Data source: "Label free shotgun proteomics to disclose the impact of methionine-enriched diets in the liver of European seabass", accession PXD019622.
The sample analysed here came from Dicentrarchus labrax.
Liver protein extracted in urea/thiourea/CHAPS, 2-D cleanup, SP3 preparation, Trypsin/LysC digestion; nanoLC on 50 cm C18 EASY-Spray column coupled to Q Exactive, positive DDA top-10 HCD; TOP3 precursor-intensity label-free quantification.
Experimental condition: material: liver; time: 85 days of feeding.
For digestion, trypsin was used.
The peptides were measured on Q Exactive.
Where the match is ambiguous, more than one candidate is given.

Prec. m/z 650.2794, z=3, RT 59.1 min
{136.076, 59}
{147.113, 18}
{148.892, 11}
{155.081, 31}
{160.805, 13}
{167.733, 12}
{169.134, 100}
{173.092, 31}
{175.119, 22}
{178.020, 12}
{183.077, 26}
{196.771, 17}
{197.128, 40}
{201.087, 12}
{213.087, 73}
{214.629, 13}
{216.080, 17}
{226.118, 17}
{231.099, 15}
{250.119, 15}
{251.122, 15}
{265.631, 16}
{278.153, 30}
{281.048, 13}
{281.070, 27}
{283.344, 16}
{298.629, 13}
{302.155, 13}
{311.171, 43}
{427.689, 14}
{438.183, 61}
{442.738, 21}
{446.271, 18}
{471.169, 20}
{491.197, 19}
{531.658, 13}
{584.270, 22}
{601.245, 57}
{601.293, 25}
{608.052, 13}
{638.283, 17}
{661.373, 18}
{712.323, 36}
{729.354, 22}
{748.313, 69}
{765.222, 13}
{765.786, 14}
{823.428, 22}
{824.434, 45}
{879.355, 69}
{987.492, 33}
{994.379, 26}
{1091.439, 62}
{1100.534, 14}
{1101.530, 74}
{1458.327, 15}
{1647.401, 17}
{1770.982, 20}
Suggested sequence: EATDKGQQPDMFYC[Carbamidomethyl]MK (prob. 99%)
Modifications: carbamidomethylation on C14
Chemical formula: C82H125N21O28S3
Monoisotopic mass: 1947.8165 Da
Precursor error: -0.1 ppm
Matched intensity: 38%
Taxon: Dicentrarchus labrax
Peak annotations: {"imm. Y": 136.08, "y1": 147.11, "a2": 173.09, "b2-H2O": 183.08, "b2": 201.09, "y2": 278.15, "y3": 438.18, "int. FYC[Carbamidomethyl]": 471.17, "int. PDMF": 491.20, "b6-H2O": 584.27, "y4": 601.25, "b7-H2O": 712.32, "y5": 748.31, "y6": 879.36, "y7": 994.38, "y8": 1091.44}